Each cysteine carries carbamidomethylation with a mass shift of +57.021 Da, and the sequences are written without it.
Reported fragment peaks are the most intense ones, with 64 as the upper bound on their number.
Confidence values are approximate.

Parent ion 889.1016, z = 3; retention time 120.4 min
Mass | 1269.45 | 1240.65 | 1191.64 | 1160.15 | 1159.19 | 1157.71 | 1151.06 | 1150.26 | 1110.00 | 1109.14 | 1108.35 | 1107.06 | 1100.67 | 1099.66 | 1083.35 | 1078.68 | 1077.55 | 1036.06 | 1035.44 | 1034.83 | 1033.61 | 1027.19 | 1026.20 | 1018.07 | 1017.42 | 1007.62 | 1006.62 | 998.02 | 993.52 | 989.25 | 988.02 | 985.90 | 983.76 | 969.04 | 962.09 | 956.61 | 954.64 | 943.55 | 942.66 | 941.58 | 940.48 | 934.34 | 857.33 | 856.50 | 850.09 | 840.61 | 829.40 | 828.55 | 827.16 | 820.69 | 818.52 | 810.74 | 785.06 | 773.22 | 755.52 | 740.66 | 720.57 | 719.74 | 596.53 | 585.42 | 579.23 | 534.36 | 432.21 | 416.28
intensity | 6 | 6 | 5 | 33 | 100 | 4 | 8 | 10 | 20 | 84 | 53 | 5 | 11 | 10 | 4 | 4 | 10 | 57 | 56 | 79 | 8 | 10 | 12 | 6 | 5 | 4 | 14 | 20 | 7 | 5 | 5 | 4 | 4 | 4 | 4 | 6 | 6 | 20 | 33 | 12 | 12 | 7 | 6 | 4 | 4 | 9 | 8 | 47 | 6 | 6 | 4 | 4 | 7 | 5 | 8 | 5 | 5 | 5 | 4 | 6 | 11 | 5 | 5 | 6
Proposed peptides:
1. GAGYTFGQDISETFNHANGLTLVSR[+10.0083]	99%
Molecular formula: C110[13C]6H175N29[15N]4O39
Share of listed intensity explained: 48%
Measured neutral mass: 2664.283 Da
Order taken from the database: G1-G3, D9-I10, T13-F14, A17-N18, G19-L20, T21-R25
Fragment ions: y21++ = 1159.19, y19++ = 1034.83, y20++ = 1108.35, y15++ = 828.55, y17++ = 942.66, y18++ = 1006.62, y9 = 940.48, y19-H2O++ = 1026.20, b6-H2O = 579.23, y21-H2O++ = 1150.26, y10 = 1077.55, y20-H2O++ = 1099.66, y23-H2O+++ = 840.61, y7 = 755.52, y14++ = 785.06, b10-NH3 = 993.52, y22++ = 1240.65, y5 = 585.42, y13++ = 720.57, y11 = 1191.64, b5-H2O = 432.21, y10 M+1 = 1078.68

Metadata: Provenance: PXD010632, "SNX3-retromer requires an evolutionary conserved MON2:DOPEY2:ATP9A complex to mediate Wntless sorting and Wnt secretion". The sample originates from Homo sapiens. Sample conditions: strain: RPE-1; material: cell lysate; extract: GFP nanotrap immunoprecipitation; silac channels: GFP (light), GFP-SNX3 (medium), GFP-SNX12 (heavy). Digestion protease: trypsin. Acquisition: CID on LTQ Orbitrap Velos. Fragment tolerance: 0.5 m/z.